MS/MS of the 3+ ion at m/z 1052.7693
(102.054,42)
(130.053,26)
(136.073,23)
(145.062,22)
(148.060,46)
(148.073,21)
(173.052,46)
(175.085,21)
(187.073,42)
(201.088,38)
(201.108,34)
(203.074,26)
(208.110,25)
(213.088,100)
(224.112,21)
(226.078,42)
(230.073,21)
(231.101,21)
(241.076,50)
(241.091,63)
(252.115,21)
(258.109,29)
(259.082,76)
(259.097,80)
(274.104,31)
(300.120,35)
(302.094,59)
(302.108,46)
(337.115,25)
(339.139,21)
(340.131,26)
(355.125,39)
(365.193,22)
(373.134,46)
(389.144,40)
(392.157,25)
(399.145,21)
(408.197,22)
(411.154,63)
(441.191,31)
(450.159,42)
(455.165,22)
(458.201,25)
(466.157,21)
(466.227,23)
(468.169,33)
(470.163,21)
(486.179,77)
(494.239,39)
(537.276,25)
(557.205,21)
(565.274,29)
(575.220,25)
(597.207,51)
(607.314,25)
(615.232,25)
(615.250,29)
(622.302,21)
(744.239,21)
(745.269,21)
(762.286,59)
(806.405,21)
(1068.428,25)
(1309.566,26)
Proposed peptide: DGEAMALENHLQLNDENEENQPDSGEEE
Reliability: high
PTMs: none
Elemental formula: C125H190N36O58S
Calculated mass: 3155.2745 Da
Precursor error: +3.7 ppm
Share of listed intensity explained: 33%
Backbone bonds with an ion: 7 of 27
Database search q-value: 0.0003
Precursor neutral mass: 3155.286 Da
Ion assignments: imm E (102.05), a_2 (145.06), y_1 (148.06), internal GEA (258.11), y_2-H2O (259.10), a_3 (274.10), internal PDS (300.12), b_3 (302.09), b_4-H2O (355.13), internal NHL (365.19), b_4 (373.13), internal GEAM (389.14), internal PDSGE (486.18), b_6-H2O (557.21), b_6 (575.22), y_7 (762.29), b_10 (1068.43), b_12 (1309.57)

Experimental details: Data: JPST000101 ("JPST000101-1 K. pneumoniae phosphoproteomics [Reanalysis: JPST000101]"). This one is from Klebsiella pneumoniae. Peptides were generated by digestion with trypsin. Measured on TripleTOF 5600.